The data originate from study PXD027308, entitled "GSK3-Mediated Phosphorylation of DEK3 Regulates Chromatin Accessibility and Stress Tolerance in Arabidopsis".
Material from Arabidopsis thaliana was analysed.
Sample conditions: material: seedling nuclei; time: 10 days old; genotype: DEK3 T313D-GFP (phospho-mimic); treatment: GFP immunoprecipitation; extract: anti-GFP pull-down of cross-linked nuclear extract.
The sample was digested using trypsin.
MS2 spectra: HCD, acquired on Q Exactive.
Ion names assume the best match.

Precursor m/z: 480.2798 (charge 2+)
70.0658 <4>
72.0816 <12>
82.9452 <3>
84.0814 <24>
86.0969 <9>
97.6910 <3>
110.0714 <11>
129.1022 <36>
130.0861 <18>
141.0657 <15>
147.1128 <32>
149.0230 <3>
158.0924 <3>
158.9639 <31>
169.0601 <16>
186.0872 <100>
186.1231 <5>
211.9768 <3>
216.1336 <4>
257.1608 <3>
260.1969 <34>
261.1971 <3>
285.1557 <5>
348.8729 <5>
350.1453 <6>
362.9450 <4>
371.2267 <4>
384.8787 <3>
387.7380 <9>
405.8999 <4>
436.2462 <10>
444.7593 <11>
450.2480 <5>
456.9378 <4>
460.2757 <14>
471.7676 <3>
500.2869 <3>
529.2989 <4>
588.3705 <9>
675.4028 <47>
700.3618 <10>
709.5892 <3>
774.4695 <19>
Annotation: {"y1 +K": 147.1128, "y2 +L": 260.1969, "y4 +AE": 460.2757, "y5 +K": 588.3705, "y6 +S": 675.4028, "y7 +V": 774.4695, "y7^2": 387.7380, "y8^2 +N": 444.7593, "b2 +AN": 186.0872, "b3 +V": 285.1557, "b5 +SK": 500.2869, "b7 +AE": 700.3618, "y1-18": 129.1022, "y1-17": 130.0861, "y3-18": 371.2267, "y8-17^2": 436.2462, "b2-17": 169.0601, "a2": 158.0924, "a3": 257.1608, "p-17^2": 471.7676, "internal SK": 216.1336, "imm. V": 72.0816, "imm. K-17": 84.0814, "imm. L/I": 86.0969}
Leading candidate: ANVSKAELK
Confidence: very strong
Modified residues: none | Intensity explained: 78% | Bond coverage: 7 of 8 | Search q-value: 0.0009 | Residues whose order the peaks leave open: A6-E7